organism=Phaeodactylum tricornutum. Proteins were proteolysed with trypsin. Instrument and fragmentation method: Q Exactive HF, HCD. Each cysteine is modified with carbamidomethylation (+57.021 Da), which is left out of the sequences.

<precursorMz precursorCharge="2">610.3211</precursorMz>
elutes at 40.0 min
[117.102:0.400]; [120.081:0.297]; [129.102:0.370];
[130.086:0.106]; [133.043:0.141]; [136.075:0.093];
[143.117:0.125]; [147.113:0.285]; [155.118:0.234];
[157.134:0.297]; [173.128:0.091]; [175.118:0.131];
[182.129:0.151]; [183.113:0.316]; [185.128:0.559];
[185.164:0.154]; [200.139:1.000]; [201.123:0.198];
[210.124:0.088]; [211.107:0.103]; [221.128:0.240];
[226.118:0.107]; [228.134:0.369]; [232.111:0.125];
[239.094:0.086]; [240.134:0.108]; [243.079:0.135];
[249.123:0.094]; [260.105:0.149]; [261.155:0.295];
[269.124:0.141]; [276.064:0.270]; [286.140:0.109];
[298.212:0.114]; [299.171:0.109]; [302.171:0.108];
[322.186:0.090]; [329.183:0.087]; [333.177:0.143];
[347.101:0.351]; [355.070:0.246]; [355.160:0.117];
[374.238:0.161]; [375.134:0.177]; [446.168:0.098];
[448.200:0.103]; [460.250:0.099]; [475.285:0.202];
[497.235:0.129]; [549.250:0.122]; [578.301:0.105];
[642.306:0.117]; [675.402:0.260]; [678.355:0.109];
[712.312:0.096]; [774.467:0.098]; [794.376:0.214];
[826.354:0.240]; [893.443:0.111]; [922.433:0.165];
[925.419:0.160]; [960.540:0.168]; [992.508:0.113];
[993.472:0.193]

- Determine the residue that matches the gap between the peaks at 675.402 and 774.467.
  A gap of 99.065 fits valine (V), residue mass 99.068.

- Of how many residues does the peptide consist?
  Number of residues: 11.

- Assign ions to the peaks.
  129.102 y1-H2O
130.086 y1-NH3
133.043 C(cam) immonium
147.113 y1
232.111 a2
260.105 b2
261.155 y2
374.238 y3
375.134 b3
446.168 b4
475.285 y4
675.402 y6
774.467 y7
960.540 y9

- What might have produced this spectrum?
  1. VCDAVSITLNK | confident

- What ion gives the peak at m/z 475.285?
  The annotation at m/z 475.285 is y4, which stands for the last 4 residues (TLNK), charge 1+.

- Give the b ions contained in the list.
  b2, b3 and b4.

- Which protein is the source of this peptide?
  Serine hydroxymethyltransferase (PTTT1_LOCUS44092, A0A8J9TKJ8), residues 352 to 362.

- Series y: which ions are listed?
  y1, y2, y3, y4, y6, y7 and y9.